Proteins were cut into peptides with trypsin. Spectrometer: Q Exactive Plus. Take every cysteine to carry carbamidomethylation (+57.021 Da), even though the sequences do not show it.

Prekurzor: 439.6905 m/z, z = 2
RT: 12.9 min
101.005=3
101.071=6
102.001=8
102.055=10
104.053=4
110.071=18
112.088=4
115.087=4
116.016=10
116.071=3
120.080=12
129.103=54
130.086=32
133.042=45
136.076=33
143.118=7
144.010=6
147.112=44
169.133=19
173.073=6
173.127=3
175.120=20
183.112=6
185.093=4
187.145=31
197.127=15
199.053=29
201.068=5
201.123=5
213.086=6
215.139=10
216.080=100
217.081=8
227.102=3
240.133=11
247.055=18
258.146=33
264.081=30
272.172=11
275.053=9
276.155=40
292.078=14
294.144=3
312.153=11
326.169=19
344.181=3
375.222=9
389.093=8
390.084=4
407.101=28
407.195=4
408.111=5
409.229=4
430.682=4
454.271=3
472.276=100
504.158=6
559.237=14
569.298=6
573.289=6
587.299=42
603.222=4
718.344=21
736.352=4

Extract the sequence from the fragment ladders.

The precursor, m/z 439.6905 with charge state 2+, has neutral mass 877.366 Da.

y ladder from the C-terminus, baseline water + proton = 19.018:
y1 147.112: +128.094 = K
y2 276.155: +129.043 = E
y3 375.222: +99.067 = V
y4 472.276: +97.054 = P
y5 587.299: +115.023 = D
y6 718.344: +131.045 = M
MH+ exceeds the last y ion by 160.03, corresponding to C(+57.02)

b ions read from the N-terminal end; the starting point is a proton (1.007):
b2 292.078: +291.071 = a gap that may be C(+57.02) + M (this step gives no order)
b3 407.101: +115.023 = D
b4 504.158: +97.057 = P
b5 603.222: +99.064 = V
MH+ less water exceeds the last b ion by 257.14, corresponding to a gap that may be E + K, or R + T (this step gives no order)

The peptide comes out as CMDPVEK, calculated mass 877.367 Da.

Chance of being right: 0.99
What each peak is:
m/z 102.055: imm E
m/z 104.053: imm M
m/z 129.103: y1-18
m/z 130.086: y1-17
m/z 133.042: a1
m/z 147.112: y1
m/z 169.133: int(PV-28)
m/z 185.093: int(DP-28)
m/z 197.127: int(PV)
m/z 213.086: int(DP)
m/z 258.146: y2-18
m/z 264.081: a2
m/z 276.155: y2
m/z 292.078: b2
m/z 312.153: int(DPV)
m/z 326.169: int(PVE)
m/z 375.222: y3
m/z 389.093: b3-18
m/z 407.101: b3
m/z 430.682: parent-18^2
m/z 454.271: y4-18
m/z 472.276: y4
m/z 504.158: b4
m/z 569.298: y5-18
m/z 587.299: y5
m/z 603.222: b5
m/z 718.344: y6